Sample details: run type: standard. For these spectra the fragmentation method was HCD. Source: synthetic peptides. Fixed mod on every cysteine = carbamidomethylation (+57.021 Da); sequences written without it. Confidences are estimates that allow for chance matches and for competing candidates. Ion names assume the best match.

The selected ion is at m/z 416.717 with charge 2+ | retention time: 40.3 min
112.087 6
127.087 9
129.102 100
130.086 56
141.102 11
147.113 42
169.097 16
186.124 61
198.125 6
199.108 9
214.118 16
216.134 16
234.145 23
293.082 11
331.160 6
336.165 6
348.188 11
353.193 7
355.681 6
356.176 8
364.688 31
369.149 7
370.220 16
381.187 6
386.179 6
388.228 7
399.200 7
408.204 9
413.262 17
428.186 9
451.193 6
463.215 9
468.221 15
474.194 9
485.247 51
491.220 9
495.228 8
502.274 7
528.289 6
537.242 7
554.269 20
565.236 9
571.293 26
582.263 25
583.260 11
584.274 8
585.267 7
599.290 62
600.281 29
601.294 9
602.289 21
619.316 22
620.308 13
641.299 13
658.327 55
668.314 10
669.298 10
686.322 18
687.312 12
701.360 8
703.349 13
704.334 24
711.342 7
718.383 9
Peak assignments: 147.113 = y1 +K | 234.145 = y2 +S | 348.188 = y3 +N | 463.215 = y4 +D | 619.316 = y5 +R | 718.383 = y6 +V | 214.118 = b2 +NV | 370.220 = b3 +R | 485.247 = b4 +D | 599.290 = b5 +N | 686.322 = b6 +S | 129.102 = y1-H2O | 130.086 = y1-NH3 | 216.134 = y2-H2O | 331.160 = y3-NH3 | 602.289 = y5-NH3 | 701.360 = y6-NH3 | 353.193 = b3-NH3 | 468.221 = b4-NH3 | 582.263 = b5-NH3 | 668.314 = b6-H2O | 669.298 = b6-NH3 | 186.124 = a2 | 571.293 = a5 | 658.327 = a6 | 408.204 = prec-NH3^2+ | 386.179 = internal-RDN | 112.087 = R-NH3 immonium
Shortlist:
* NVRDNSK [secure, 99%]
Mods: none
Formula: C32H57N13O13
Calculated mass: 831.4199 Da
Bonds covered: 6 of 6
Neutral mass: 831.419 Da